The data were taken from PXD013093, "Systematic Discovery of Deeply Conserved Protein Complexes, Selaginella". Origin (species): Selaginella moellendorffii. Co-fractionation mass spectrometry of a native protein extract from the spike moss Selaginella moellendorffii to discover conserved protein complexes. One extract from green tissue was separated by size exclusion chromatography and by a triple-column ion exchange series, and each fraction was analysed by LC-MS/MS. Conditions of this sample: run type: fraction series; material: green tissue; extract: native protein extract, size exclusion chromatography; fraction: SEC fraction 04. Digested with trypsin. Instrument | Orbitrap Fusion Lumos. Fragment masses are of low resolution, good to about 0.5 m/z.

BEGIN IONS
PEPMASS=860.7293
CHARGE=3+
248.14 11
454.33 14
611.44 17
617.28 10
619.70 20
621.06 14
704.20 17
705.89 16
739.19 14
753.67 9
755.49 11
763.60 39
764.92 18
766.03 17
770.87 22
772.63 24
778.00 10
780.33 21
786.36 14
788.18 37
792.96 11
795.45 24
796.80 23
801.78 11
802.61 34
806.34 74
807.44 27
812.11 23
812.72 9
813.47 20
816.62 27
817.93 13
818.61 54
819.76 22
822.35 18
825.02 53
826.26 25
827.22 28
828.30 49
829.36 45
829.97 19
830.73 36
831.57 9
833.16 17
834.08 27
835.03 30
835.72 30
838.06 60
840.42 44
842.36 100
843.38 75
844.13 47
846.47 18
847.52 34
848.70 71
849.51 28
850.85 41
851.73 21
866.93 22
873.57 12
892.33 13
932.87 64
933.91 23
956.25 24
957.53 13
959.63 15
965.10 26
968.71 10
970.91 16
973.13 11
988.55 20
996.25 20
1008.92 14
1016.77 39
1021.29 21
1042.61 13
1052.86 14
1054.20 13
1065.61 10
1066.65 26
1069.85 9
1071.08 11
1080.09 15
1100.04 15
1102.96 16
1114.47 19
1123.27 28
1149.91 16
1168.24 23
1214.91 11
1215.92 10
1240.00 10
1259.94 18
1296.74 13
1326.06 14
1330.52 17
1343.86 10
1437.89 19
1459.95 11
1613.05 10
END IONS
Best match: ESQEDKPVDSVEPAHHETTSETK
Probability correct: 0.90
Next best: none
Calculated monoisotopic mass: 2579.1623 Da
Matched intensity: 9%
Bonds covered: 8 of 22
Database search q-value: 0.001
Ion assignments:
mz,ion
248.14,y2+
795.45,y7+
817.93,y22+++
825.02,b15++
932.87,y17++
1008.92,b18++
1054.20,y19++
1102.96,b20++